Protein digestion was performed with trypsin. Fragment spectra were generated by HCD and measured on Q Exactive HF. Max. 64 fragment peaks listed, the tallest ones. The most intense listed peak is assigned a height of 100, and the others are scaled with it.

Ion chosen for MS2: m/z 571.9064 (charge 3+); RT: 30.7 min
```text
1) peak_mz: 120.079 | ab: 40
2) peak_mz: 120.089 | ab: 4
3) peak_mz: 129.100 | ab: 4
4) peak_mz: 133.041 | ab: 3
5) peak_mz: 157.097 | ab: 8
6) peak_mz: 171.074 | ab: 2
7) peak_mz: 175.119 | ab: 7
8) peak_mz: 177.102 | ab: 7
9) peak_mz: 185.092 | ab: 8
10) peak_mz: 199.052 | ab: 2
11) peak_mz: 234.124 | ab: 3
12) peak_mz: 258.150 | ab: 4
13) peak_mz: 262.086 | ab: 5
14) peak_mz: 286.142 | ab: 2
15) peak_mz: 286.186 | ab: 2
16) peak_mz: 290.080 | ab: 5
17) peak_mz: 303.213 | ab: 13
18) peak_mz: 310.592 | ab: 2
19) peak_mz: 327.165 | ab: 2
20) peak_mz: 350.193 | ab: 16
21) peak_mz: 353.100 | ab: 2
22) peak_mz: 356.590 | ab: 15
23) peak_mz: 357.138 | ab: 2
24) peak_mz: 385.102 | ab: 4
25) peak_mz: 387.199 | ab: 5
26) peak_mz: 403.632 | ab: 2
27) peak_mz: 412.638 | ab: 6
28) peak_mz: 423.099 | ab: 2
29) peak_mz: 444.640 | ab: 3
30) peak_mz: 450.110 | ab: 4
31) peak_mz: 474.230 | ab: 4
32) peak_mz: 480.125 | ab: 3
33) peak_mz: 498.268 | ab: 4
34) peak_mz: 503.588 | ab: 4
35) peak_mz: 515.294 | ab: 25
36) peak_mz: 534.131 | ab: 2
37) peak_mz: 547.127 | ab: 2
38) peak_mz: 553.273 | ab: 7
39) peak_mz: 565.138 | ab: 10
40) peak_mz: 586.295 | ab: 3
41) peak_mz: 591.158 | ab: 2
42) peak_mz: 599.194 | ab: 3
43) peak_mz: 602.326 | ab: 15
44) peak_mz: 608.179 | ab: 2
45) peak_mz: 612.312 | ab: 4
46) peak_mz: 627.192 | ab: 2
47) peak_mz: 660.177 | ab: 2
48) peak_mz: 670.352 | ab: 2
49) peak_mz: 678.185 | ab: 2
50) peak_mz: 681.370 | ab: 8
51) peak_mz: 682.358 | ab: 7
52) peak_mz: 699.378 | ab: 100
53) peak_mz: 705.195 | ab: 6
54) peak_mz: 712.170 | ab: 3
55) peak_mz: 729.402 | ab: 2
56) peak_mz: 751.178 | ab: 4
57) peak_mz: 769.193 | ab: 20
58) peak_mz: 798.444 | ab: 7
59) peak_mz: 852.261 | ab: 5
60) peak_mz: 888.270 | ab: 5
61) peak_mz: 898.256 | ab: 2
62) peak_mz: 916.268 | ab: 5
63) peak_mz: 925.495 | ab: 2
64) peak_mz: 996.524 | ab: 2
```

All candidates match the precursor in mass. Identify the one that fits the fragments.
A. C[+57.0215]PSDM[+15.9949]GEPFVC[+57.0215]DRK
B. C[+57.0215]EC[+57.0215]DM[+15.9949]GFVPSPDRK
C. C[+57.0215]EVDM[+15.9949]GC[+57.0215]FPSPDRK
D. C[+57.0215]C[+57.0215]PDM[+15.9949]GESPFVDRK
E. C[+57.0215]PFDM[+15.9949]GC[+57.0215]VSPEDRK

B, C[+57.0215]EC[+57.0215]DM[+15.9949]GFVPSPDRK.

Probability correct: 0.99
Matched peaks:
303.21  y2
515.29  y4
258.15  y4++
602.33  y5
699.38  y6
350.19  y6++
798.44  y7
290.08  b2
450.11  b3
565.14  b4
712.17  b5
769.19  b6
916.27  b7
129.10  y1-H2O
286.19  y2-NH3
498.27  y4-NH3
681.37  y6-H2O
547.13  b4-H2O
705.20  b6-CH4SO
751.18  b6-H2O
852.26  b7-CH4SO
898.26  b7-H2O
133.04  a1
262.09  a2
888.27  a7
157.10  int(PS-CO)
185.09  int(PS)
423.10  int(C[+57.0215]DM[+15.9949])
553.27  int(PSPDR)
120.08  Imm-F